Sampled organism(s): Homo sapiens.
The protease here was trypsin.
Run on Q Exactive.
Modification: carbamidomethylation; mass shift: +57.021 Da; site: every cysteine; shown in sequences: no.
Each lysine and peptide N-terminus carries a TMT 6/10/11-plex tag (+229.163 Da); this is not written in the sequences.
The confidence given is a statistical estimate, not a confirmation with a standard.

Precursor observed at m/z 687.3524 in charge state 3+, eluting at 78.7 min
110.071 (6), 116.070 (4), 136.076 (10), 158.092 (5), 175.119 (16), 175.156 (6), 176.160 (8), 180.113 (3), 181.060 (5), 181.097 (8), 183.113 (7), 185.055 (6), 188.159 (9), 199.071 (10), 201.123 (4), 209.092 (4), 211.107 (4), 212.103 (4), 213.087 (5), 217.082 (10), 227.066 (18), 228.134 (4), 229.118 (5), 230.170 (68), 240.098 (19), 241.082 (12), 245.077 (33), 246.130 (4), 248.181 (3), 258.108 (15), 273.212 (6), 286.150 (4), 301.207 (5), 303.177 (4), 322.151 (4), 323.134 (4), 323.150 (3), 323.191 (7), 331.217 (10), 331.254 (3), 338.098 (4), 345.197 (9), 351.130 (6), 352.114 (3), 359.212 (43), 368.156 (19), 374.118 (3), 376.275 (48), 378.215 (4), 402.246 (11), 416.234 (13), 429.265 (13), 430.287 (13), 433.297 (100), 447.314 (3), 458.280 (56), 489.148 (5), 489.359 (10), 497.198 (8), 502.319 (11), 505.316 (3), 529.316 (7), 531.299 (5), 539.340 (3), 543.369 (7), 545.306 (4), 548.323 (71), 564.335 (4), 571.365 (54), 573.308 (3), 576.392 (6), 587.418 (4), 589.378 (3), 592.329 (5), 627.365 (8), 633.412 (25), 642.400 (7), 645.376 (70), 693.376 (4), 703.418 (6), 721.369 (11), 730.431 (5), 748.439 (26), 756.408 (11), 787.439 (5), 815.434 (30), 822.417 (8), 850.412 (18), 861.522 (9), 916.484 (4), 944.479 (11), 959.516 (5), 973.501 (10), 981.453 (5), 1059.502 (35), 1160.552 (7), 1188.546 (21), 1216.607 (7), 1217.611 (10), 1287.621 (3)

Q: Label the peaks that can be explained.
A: 201.123 = LN[Deamidated]-CO internal; 213.087 = PN[Deamidated] internal; 217.082 = N[Deamidated]E-CO internal; 227.066 = N[Deamidated]E-H2O internal; 228.134 = VQ internal; 229.118 = LN[Deamidated] internal; 230.170 = intact tag; 245.077 = N[Deamidated]E internal; 323.191 = y4^2+; 331.217 = a1; 359.212 = b1; 374.118 = N[Deamidated]EE internal; 376.275 = y1; 430.287 = a2; 433.297 = y2; 458.280 = b2; 489.148 = N[Deamidated]EED internal; 531.299 = y3-NH3; 543.369 = a3; 548.323 = y3; 571.365 = b3; 627.365 = y4-H2O; 645.376 = y4; 756.408 = y5-NH3; 787.439 = a5; 815.434 = b5; 916.484 = a6; 944.479 = b6; 1059.502 = b7; 1160.552 = a8; 1188.546 = b8; 1287.621 = b9

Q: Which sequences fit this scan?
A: {"EVLN[Deamidated]EEDEVQPN[Deamidated]GK": 0.95}

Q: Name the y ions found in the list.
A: y1, y2, y3 and y4.